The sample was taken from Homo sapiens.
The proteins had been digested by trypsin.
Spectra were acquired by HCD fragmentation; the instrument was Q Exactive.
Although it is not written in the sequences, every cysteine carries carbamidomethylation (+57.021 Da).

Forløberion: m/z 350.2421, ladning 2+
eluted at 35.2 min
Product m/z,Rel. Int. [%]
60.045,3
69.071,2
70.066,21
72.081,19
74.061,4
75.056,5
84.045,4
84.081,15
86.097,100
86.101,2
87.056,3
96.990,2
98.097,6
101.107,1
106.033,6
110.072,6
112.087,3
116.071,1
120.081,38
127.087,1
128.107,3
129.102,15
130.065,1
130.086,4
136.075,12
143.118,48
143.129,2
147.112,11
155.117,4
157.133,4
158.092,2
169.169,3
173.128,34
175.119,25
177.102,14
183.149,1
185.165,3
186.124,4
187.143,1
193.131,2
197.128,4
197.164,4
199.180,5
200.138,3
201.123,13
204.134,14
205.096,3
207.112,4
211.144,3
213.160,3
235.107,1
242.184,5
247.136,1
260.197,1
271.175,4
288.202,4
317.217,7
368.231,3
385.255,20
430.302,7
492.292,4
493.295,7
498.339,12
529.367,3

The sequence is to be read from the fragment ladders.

Neutral precursor mass: 698.470 Da, from m/z 350.2421 at charge 2+.

y series, C-terminal residue first, counted from water plus a proton (19.018):
y1 147.112: +128.094 = K
y2 204.134: +57.022 = G
y3 317.217: +113.083 = L/I
y4 430.302: +113.085 = L/I
y5 529.367: +99.065 = V
Going from the last y ion to the whole peptide (MH+): 170.11 = a gap consistent with A + V, or G + L/I

Result: <gap 170.11>VLLGK, incomplete where a mass is shown. Read L as L or I.

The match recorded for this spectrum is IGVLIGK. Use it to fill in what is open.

The gap of 170.11 is IG, calculated 170.106.
Whole peptide: calculated 698.469 Da, measured 698.470.

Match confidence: 95%
Peak labels: 72.08 -> imm(V) | 84.08 -> imm(K-NH3) | 86.10 -> imm(L/I) | 101.11 -> imm(K) | 129.10 -> y1-H2O | 130.09 -> y1-NH3 | 143.12 -> a2 | 147.11 -> y1 | 186.12 -> y2-H2O | 204.13 -> y2 | 242.18 -> a3 | 317.22 -> y3 | 430.30 -> y4 | 529.37 -> y5